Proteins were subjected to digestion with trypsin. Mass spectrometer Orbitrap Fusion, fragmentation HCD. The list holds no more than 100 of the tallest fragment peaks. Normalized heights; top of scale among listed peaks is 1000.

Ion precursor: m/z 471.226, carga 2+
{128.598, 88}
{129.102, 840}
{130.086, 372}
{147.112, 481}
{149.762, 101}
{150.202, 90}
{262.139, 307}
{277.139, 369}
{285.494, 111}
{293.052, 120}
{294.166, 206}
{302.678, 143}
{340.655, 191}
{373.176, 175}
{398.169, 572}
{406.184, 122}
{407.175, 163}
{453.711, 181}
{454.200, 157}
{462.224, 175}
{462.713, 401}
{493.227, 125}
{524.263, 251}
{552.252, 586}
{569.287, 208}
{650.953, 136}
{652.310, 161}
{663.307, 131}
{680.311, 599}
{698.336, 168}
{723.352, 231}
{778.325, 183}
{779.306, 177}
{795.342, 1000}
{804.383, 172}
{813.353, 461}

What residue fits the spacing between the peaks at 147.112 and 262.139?
The observed gap, 115.027, agrees with the residue mass of aspartate (D), 115.027.

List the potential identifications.
HREEQDK
Chance of being right: 0.98

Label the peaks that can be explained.
| m/z | ion |
|---|---|
| 129.102 | y(1)-18 |
| 130.086 | y(1)-17 |
| 147.112 | y(1) |
| 262.139 | y(2) |
| 277.139 | b(2)-17 |
| 294.166 | b(2) |
| 340.655 | b(5)^2+ |
| 373.176 | y(3)-17 |
| 398.169 | b(6)^2+ |
| 406.184 | b(3)-17 |
| 462.224 | parent-18^2+ |
| 462.713 | parent-17^2+ |
| 552.252 | b(4) |
| 652.310 | a(5) |
| 680.311 | b(5) |
| 778.325 | b(6)-17 |
| 795.342 | b(6) |
| 804.383 | y(6) |